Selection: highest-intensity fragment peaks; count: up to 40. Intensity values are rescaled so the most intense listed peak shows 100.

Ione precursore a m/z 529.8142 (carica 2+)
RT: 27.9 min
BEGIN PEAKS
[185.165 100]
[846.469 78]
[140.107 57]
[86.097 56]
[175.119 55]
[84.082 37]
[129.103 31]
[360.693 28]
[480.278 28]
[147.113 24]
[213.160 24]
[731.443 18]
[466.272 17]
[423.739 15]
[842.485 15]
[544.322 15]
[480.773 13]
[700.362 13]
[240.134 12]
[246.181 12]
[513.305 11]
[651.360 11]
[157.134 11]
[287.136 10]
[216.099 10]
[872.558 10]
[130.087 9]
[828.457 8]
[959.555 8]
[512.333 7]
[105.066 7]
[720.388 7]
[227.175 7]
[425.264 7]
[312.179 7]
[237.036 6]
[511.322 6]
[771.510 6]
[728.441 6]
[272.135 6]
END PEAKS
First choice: VIDTQQKVK (0.99)
Modifications: none
Molecular formula: C46H83N13O15
Theoretical neutral mass: 1057.6132 Da
Mass error: +0.6 ppm
Share of listed intensity explained: 55%
Backbone bonds with an ion: 5 of 8
Residues whose order the peaks leave open: T4-K7
Explained peaks: 185.165 a2, 846.469 y7, 86.097 imm(L/I), 84.082 imm(K-NH3), 129.103 y1-H2O, 480.278 y8^2, 147.113 y1, 213.160 b2, 731.443 y6, 423.739 y7^2, 246.181 y2, 130.087 y1-NH3, 828.457 y7-H2O, 959.555 y8

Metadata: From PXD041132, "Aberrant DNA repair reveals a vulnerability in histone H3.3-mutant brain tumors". The material is from Homo sapiens. Conditions of this sample: strain: U2OS; material: cells (histone gel bands from total extract). Digested with trypsin. MS2 spectra: HCD, acquired on Q Exactive HF.